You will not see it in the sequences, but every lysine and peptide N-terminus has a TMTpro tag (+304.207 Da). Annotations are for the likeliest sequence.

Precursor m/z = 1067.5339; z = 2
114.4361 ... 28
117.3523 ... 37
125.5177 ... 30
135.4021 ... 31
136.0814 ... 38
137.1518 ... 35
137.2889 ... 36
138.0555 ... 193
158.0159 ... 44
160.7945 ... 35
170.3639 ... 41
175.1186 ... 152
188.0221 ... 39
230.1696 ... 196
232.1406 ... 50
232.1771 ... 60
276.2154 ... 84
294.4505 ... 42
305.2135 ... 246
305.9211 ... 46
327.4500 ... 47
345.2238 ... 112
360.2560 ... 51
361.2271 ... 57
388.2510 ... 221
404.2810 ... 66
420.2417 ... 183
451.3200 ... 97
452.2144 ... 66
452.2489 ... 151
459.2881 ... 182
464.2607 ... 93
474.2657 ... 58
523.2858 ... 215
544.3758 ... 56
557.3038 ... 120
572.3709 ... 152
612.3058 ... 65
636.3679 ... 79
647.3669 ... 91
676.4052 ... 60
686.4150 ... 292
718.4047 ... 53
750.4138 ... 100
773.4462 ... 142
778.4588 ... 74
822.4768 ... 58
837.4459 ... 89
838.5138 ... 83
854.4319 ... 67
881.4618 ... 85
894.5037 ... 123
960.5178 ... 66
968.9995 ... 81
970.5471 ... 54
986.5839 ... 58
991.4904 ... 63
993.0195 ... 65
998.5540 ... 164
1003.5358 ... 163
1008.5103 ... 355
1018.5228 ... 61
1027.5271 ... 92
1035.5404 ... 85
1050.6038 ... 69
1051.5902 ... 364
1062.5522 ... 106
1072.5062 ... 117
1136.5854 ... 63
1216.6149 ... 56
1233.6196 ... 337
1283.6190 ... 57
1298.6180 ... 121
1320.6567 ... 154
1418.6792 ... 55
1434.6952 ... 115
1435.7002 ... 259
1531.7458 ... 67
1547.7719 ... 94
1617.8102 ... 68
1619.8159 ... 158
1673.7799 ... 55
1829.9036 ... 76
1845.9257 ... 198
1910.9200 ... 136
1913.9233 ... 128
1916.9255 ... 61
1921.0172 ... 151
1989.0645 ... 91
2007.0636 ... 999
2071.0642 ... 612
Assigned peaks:
m/z 175.1186: y1+ +R
m/z 232.1406: y2+ +G
m/z 345.2238: y3+ +L
m/z 474.2657: y4+ +E
m/z 1072.5062: y10+
m/z 452.2489: b1+ +M(+15.99)
m/z 523.2858: b2+ +A
m/z 636.3679: b3+ +L
m/z 750.4138: b4+ +N
m/z 837.4459: b5+ +S
m/z 1062.5522: b7+ +PQ
m/z 557.3038: y5-CH4SO+
m/z 854.4319: y8-CH4SO+
m/z 1008.5103: y10-CH4SO+
m/z 1233.6196: y12-CH4SO+
m/z 1320.6567: y13-CH4SO+
m/z 1434.6952: y14-CH4SO+
m/z 1547.7719: y15-CH4SO+
m/z 459.2881: b2-CH4SO+
m/z 572.3709: b3-CH4SO+
m/z 686.4150: b4-CH4SO+
m/z 773.4462: b5-CH4SO+
m/z 998.5540: b7-CH4SO+
m/z 305.2135: whole tag
Rank 1: M(+15.99)ALNSPQPGPAEM(+15.99)ELGR
Match confidence: strong
Elemental formula: C83[13C]7H149N23[15N]2O30S2
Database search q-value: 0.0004
Protein: Inositol 1,4,5-triphosphate receptor associated 1 (Irag1, Q9WUX5)
Position in protein: 304-320
Residues the ladder does not order: P6-Q7, P8-M13

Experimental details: The analysed material came from Mus musculus. Sample conditions: strain: C57BL/6J; genotype: wild type; mixed in run: ages 6, 15, 24 and 30 months. Peptides were generated by digestion with trypsin. These spectra were measured on Orbitrap Fusion Lumos.